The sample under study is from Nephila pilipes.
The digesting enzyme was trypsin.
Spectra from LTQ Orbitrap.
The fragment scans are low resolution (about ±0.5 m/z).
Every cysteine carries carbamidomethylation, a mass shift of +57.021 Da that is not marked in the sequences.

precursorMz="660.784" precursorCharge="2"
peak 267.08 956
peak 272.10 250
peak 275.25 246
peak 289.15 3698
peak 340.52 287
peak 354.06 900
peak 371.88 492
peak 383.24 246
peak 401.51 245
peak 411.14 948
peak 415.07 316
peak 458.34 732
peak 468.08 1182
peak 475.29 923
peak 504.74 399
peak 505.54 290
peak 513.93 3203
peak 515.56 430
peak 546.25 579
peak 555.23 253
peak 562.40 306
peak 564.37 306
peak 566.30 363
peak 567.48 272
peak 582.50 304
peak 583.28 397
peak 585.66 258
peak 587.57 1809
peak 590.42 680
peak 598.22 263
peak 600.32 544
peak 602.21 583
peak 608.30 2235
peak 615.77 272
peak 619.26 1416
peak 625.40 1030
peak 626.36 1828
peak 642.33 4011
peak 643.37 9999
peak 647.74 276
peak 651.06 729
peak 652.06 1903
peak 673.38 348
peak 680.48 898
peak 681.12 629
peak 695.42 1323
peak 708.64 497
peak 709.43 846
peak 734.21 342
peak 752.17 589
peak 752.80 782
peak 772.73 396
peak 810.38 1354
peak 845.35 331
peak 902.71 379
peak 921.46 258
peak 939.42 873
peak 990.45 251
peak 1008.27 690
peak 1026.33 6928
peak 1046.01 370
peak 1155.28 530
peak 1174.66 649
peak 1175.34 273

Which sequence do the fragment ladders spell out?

The 2+ precursor at m/z 660.784 corresponds to a neutral mass of 1319.553 Da.

Take water plus a proton (19.018) as the start and read the y series from the C-terminus:
y2 275.25: +256.23 = maybe K/Q + K/Q
y4 566.30: +291.05 = a gap that fits C(+57.02) + M, or K/Q + Y (order open)
y5 695.42: +129.12 = E
y6 810.38: +114.96 = D
y7 939.42: +129.04 = E
y8 1026.33: +86.91 = S
MH+ exceeds the last y ion by 294.23, corresponding to a gap that fits F + F, or F + M(+15.99), or M + Y, or M(+15.99) + M(+15.99) (order open)

b series | from N-terminus | start H+ (1.007):
b ion 626.36: +625.35 = an unresolved gap
b ion 1174.66: +548.30 = an unresolved gap
Difference between MH+ less water and the last b ion: 127.89 = K/Q

Across the two ladders, b 1174.66 to the complement of y 275.25: 128.34 = K/Q

Combined: (294.23 Da)SEDE(291.05 Da)(K/Q)(K/Q). These steps give only the mass of each gap.

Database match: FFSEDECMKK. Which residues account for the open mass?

FF accounts for the 294.23 gap (calc. 294.137).
C[Carbamidomethyl]M accounts for the 291.05 gap (calc. 291.071).
The whole peptide comes to 1319.553 Da, against 1319.553 measured.

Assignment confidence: 0.99
Peaks accounted for: y2 = 275.25, y4 = 566.30, y5 = 695.42, y6 = 810.38, y7 = 939.42, y8 = 1026.33, y8^2 = 513.93, y9^2 = 587.57, b5 = 626.36, b9 = 1174.66, y7-H2O = 921.46, b5-H2O = 608.30, a2 = 267.08, a3 = 354.06, precursor-H2O^2 = 652.06